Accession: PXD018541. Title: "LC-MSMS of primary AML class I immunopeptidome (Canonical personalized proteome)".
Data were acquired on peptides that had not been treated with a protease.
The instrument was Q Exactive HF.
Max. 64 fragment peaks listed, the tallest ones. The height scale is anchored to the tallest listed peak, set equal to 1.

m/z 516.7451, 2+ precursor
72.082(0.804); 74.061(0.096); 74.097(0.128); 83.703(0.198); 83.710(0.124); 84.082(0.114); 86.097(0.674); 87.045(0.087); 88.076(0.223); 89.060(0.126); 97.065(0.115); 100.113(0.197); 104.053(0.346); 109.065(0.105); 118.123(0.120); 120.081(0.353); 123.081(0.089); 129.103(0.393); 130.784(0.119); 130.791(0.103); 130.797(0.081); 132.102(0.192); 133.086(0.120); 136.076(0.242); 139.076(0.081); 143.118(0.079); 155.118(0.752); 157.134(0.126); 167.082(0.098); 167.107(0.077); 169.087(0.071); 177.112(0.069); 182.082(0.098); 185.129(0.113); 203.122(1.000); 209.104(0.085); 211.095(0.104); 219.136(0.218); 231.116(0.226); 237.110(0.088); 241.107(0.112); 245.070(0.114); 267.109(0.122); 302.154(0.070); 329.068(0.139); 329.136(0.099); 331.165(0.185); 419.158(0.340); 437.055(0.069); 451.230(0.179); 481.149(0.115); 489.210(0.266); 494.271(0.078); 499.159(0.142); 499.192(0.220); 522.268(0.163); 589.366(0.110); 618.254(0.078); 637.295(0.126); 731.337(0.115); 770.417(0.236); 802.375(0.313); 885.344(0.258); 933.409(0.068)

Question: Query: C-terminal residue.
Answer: F, phenylalanine.

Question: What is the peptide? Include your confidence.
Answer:
1. VMAIEHADF	0.99

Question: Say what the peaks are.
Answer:
Imm-V: 72.082
Imm-L/I: 86.097
Imm-M: 104.053
Imm-F: 120.081
a2: 203.122
b2: 231.116
b3: 302.154
int AIEH: 451.230
y4: 489.210
y5: 618.254
y6: 731.337
y7: 802.375
y8: 933.409

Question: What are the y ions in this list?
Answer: y4, y5, y6, y7 and y8.